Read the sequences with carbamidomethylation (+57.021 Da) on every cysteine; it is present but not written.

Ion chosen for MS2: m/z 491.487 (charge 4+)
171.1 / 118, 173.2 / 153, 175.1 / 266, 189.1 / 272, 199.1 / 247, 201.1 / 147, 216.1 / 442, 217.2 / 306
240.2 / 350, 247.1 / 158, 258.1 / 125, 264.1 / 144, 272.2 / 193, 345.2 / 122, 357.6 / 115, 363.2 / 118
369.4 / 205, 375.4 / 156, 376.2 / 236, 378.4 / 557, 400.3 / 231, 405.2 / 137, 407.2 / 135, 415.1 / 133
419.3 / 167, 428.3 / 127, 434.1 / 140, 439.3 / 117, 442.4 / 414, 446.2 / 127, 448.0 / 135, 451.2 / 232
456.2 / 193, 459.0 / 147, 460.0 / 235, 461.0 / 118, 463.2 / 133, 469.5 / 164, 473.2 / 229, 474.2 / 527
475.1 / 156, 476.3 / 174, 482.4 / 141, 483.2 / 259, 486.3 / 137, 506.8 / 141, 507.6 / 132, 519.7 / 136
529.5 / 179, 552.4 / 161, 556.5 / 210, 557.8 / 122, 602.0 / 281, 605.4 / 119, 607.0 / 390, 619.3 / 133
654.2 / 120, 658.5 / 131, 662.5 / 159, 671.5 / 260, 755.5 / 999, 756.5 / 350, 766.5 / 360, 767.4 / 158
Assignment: CMDSKETVEKPEEKPR
Probability correct: 0.99
Could also be: n/a
Modifications: only the fixed ones | Elemental formula: C80H135N23O30S2 | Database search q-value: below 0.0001 | Organism: Mus musculus | Order taken from the database: C1-D3, S4-K5
Matched peaks: 175.1 -> y1; 264.1 -> a2; 272.2 -> y2; 376.2 -> b6²⁺; 378.4 -> y6²⁺; 400.3 -> y3; 407.2 -> b3; 442.4 -> y7²⁺; 476.3 -> b8²⁺ or b4-H2O; 506.8 -> y8²⁺; 529.5 -> y4; 556.5 -> y9²⁺; 607.0 -> y10²⁺; 658.5 -> y5; 671.5 -> y11²⁺; 755.5 -> y6; 756.5 -> y6 isotope

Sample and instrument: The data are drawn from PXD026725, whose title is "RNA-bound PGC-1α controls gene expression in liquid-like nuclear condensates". This one is from Mus musculus. Proteins were cut into peptides with trypsin. Expect fragment mass errors of up to 0.5 m/z.